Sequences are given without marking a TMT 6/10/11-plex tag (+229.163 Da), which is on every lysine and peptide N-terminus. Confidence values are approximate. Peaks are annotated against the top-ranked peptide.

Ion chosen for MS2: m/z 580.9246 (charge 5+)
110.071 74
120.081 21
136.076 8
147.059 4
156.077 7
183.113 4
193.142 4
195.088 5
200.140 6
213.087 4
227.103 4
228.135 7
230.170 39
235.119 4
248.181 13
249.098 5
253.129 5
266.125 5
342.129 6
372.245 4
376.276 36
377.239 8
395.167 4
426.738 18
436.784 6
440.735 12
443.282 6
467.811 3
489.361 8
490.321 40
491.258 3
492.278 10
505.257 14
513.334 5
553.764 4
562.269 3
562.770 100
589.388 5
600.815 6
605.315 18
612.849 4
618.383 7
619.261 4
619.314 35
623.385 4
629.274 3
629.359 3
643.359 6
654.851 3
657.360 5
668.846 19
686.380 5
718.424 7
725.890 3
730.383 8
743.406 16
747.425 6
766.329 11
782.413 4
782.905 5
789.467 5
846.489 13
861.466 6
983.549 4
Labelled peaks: y1 = 376.276; y2 = 490.321; y3 = 589.388; y4 = 718.424; y5 = 789.467; y6 = 846.489; y7 = 983.549; y7++ = 492.278; y9++ = 612.849; b2 = 372.245; b3 = 443.282; b4 = 629.359; b5 = 686.380; b6 = 743.406; b7++ = 440.735; b8++ = 505.257; b9++ = 562.770; b10++ = 619.314; b11++ = 668.846; b13++ = 782.413; b9-H2O++ = 553.764; GH internal = 195.088; LN-CO internal = 200.140; LN internal = 228.135; QH internal = 266.125; HGAE internal = 395.167; immonium H = 110.071; intact tag = 230.170
Candidates: {"AAAWGGHEDIVLNLLQHGAEVNK": 0.99}
Mods: only the fixed ones
Molecular formula: C124[13C]8H208N34[15N]2O37
Precursor mass error: +5.4 ppm
Matched intensity: 67%
Neutral mass: 2899.587 Da

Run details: The origin of the sample is Homo sapiens. Recorded for this sample: strain: HUDEP2; material: cells; mixed conditions: wild type and HBB knockout. The digest was prepared with trypsin. Instrument: LTQ Orbitrap; fragmentation: HCD.